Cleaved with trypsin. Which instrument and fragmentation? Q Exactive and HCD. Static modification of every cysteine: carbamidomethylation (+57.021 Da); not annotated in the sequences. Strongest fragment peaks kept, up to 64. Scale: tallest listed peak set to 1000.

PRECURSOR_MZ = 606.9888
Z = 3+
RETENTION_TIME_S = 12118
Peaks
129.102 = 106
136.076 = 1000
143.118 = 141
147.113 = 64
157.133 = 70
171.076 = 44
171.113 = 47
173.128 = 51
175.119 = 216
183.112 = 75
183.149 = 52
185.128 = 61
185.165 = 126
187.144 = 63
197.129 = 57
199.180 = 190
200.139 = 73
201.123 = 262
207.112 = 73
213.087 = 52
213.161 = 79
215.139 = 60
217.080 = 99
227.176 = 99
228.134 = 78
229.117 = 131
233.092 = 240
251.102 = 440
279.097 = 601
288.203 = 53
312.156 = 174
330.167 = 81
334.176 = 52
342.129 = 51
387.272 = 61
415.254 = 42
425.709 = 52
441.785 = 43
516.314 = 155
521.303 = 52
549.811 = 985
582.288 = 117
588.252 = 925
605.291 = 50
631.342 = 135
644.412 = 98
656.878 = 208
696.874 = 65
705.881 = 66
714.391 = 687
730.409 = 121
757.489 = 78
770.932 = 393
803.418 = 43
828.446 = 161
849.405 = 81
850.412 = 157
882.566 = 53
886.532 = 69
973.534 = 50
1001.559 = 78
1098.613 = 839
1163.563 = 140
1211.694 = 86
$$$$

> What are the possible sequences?
YDLN[+0.9840]TLPDELKELVR (99%)

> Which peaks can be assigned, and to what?
136.076 (imm. Y) | 175.119 (y1) | 185.165 (internal LV-CO) | 187.144 (internal TL-CO) | 197.129 (internal TL-H2O) | 201.123 (internal DL-CO) | 213.087 (internal PD) | 213.161 (internal LV) | 215.139 (internal TL) | 217.080 (internal N[+0.9840]T) | 229.117 (internal DL) | 251.102 (a2) | 279.097 (b2) | 312.156 (internal LN[+0.9840]T-H2O) | 330.167 (internal LN[+0.9840]T) | 342.129 (internal PDE) | 387.272 (y3) | 516.314 (y4) | 549.811 (y9++) | 644.412 (y5) | 656.878 (y11++) | 705.881 (y12-NH3++) | 714.391 (y12++) | 757.489 (y6) | 770.932 (y13++) | 828.446 (y14++) | 886.532 (y7) | 1001.559 (y8) | 1098.613 (y9) | 1211.694 (y10)

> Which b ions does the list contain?
b2.

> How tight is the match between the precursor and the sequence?
The computed m/z is 606.9876; the error is therefore +1.9 ppm.

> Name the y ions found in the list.
y1, y3, y4, y5, y6, y7, y8, y9, y10, y11, y12, y13 and y14.